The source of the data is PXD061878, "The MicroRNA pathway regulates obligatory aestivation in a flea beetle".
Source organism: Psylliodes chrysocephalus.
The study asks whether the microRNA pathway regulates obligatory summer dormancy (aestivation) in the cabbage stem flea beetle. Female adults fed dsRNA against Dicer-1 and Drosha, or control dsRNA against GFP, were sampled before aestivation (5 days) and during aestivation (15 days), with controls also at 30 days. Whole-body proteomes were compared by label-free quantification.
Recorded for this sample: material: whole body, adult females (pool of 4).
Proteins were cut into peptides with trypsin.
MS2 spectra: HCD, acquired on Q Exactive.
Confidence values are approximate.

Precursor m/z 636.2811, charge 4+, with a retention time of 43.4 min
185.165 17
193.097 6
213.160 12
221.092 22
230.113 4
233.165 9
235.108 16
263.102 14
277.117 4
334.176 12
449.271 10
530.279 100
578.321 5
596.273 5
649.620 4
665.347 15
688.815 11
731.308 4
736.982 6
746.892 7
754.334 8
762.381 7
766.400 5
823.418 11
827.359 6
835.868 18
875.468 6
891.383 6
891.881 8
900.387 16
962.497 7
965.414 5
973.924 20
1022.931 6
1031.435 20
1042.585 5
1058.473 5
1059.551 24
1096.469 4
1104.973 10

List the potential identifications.
YGLFDFEYMHQC(+57.02)QGTSESSKK (almost certain)

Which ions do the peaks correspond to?
449.27 is y4 | 578.32 is y5 | 665.35 is y6 | 766.40 is y7 | 823.42 is y8 | 688.82 is y12 2+ | 754.33 is y13 2+ | 835.87 is y14 2+ | 900.39 is y15 2+ | 973.92 is y16 2+ | 649.62 is y16 3+ | 1031.44 is y17 2+ | 1104.97 is y18 2+ | 736.98 is y18 3+ | 221.09 is b2 | 334.18 is b3 | 596.27 is b5 | 827.36 is y14-NH3 2+ | 891.38 is y15-H2O 2+ | 891.88 is y15-NH3 2+ | 965.41 is y16-NH3 2+ | 1022.93 is y17-NH3 2+ | 1096.47 is y18-NH3 2+ | 193.10 is a2 | 235.11 is FD-CO internal | 263.10 is FD internal | 277.12 is FE internal
Likely interfering peptide: VLPSIC(+57.02)NEVLK [z=2] - 213.16 is b2 | 762.38 is y6 | 875.47 is y7 | 962.50 is y8 | 1059.55 is y9